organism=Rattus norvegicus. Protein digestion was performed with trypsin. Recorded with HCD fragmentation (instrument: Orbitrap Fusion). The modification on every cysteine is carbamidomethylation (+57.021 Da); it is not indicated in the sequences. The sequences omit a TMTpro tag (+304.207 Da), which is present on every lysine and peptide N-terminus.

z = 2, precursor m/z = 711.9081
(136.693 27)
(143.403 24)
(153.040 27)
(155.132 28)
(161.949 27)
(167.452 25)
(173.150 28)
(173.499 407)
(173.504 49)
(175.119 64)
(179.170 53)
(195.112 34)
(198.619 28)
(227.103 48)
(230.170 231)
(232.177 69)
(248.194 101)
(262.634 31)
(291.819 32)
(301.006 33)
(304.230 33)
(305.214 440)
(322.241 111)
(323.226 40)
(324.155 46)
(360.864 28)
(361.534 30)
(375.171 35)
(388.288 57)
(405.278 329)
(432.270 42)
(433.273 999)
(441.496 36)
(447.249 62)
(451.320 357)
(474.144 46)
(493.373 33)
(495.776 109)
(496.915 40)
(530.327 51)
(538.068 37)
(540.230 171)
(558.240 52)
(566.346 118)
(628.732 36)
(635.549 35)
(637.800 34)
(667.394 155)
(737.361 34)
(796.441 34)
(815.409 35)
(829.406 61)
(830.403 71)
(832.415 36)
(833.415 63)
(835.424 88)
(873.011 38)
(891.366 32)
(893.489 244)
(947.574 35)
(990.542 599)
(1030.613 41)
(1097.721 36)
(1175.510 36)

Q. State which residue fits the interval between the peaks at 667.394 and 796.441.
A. Subtraction gives 129.047, which matches the residue mass of glutamate (E) (129.043).

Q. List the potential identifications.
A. QPPETDK [98%]

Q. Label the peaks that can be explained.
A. 451.320 [y1] | 566.346 [y2] | 667.394 [y3] | 796.441 [y4] | 893.489 [y5] | 447.249 [y5 2+] | 990.542 [y6] | 495.776 [y6 2+] | 433.273 [b1] | 530.327 [b2] | 405.278 [a1] | 195.112 [int PP] | 227.103 [int PE] | 324.155 [int PPE] | 540.230 [int PPETD] | 305.214 [whole tag]